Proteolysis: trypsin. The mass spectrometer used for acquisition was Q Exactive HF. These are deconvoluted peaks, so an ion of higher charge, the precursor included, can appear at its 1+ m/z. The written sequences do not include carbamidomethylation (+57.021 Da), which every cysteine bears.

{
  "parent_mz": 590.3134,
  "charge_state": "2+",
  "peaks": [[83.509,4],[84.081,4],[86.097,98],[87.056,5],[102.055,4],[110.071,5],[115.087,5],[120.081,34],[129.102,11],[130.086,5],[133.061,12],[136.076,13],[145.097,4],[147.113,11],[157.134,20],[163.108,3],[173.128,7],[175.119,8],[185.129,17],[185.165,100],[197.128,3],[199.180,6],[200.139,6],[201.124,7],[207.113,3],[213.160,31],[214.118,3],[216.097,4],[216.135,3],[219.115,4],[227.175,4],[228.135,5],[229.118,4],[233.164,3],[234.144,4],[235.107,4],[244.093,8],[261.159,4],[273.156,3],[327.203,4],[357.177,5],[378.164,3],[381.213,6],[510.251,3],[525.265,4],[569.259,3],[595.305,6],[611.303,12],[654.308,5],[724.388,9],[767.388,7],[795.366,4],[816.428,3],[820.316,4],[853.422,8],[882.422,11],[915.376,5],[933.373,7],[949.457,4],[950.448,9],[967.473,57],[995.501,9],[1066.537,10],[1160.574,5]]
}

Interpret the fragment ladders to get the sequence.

Since the precursor at m/z 590.3134 has charge 2+, its neutral mass is 1178.612 Da.

y ladder as read from the C-terminus, with water plus a proton (19.018) as the base:
y1 147.113: +128.095 = K
y2 234.144: +87.031 = S
y4 525.265: +291.121 = a gap, perhaps Q + Y
y5 654.308: +129.043 = E
y6 767.388: +113.080 = L/I
y7 882.422: +115.034 = D
y8 995.501: +113.079 = L/I
Remainder from the last y ion to MH+: 184.12 = a gap, perhaps A + L/I

Result: [gap 184.12]LDLE[gap 291.121]SK, incomplete where a mass is shown. L stands for leucine or isoleucine, which have the same mass.

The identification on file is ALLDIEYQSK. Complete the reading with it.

- AL: calculated 184.121, observed 184.12
- YQ: calculated 291.122, observed 291.121
Whole peptide: calculated 1178.618 Da, measured 1178.612.

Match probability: 0.90
Assigned peaks: [(147.113, "y1"), (234.144, "y2"), (525.265, "y4"), (654.308, "y5"), (767.388, "y6"), (882.422, "y7"), (995.501, "y8"), (185.129, "b2"), (129.102, "y1-H2O"), (130.086, "y1-NH3"), (216.135, "y2-H2O"), (157.134, "a2"), (84.081, "Imm-K-NH3"), (86.097, "Imm-L/I"), (102.055, "Imm-E"), (136.076, "Imm-Y")]